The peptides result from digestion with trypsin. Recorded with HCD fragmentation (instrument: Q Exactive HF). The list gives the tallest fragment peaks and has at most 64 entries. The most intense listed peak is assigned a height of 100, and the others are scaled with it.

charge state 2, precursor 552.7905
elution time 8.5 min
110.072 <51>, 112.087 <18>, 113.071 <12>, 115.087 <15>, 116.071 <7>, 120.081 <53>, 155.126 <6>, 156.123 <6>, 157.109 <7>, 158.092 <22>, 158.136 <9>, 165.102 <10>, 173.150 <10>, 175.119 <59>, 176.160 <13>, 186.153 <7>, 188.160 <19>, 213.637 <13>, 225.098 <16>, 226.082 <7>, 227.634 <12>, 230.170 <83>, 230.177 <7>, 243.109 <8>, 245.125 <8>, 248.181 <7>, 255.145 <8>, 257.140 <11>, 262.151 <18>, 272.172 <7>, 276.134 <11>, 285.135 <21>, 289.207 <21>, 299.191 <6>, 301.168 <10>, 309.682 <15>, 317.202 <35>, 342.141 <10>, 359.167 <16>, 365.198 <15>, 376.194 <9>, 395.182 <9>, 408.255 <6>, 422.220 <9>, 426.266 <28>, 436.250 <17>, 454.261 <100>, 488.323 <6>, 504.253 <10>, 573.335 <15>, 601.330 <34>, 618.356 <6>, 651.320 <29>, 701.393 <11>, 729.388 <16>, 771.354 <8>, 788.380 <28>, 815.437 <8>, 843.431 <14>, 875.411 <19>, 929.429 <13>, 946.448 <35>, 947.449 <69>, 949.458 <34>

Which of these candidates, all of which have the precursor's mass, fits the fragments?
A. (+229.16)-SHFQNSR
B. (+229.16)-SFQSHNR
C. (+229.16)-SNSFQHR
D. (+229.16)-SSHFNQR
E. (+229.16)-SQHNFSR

(+229.16)-SHFQNSR, option A.

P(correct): 99%
Ions assigned:
110.072 immonium H
112.087 immonium R-NH3
120.081 immonium F
157.109 y1-H2O
158.092 y1-NH3
175.119 y1
230.170 tag ion
243.109 int(QN)
245.125 y2-NH3
257.140 int(HF-CO)
262.151 y2
276.134 int(FQ)
285.135 int(HF)
289.207 a1
317.202 b1
359.167 y3-NH3
365.198 b4(2+)
376.194 y3
422.220 b5(2+)
426.266 a2
436.250 b2-H2O
454.261 b2
504.253 y4
573.335 a3
601.330 b3
651.320 y5
701.393 a4
729.388 b4
771.354 y6-NH3
788.380 y6
815.437 a5
843.431 b5